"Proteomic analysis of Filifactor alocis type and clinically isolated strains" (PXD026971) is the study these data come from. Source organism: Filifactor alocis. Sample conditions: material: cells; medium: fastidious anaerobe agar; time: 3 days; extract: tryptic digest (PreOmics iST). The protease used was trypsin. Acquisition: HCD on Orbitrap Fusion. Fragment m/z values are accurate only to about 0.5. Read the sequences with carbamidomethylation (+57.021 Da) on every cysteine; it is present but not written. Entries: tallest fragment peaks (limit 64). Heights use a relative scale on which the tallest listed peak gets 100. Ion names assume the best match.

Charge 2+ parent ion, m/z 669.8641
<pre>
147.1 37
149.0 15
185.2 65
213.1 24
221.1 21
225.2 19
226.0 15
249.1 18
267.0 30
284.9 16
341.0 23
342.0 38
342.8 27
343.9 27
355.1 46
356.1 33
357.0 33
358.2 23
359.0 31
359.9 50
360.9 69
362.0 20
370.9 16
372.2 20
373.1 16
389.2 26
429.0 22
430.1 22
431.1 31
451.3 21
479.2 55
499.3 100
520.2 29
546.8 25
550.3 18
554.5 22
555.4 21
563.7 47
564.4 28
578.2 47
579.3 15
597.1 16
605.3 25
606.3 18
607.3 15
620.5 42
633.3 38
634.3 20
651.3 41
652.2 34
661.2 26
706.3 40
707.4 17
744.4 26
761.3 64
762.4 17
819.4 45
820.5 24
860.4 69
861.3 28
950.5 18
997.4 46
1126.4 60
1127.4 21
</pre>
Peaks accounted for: 147.1 y1 +K | 389.2 y3 +NQ | 520.2 y4 +M | 633.3 y5 +L | 761.3 y6 +Q | 860.4 y7 +V | 431.1 y7++ | 997.4 y8 +H | 499.3 y8++ | 1126.4 y9 +E | 563.7 y9++ | 620.5 y10++ +I | 213.1 b2 +VI | 342.0 b3 +E | 479.2 b4 +H | 578.2 b5 +V | 706.3 b6 +Q | 819.4 b7 +L | 950.5 b8 +M | 185.2 a2 | 579.3 b5 iso1 | 634.3 y5 iso1 | 707.4 b6 iso1 | 762.4 y6 iso1 | 820.5 b7 iso1 | 861.3 y7 iso1 | 1127.4 y9 iso1
ID: VIEHVQLMNQK (almost certain)
Modifications: none
Formula: C58H99N17O17S
Mass error: +0.8 ppm
Bonds covered: 9 of 10
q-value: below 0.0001
Organism: Filifactor alocis
Measured neutral mass: 1337.714 Da
Order not fixed by the main ion series: N9-Q10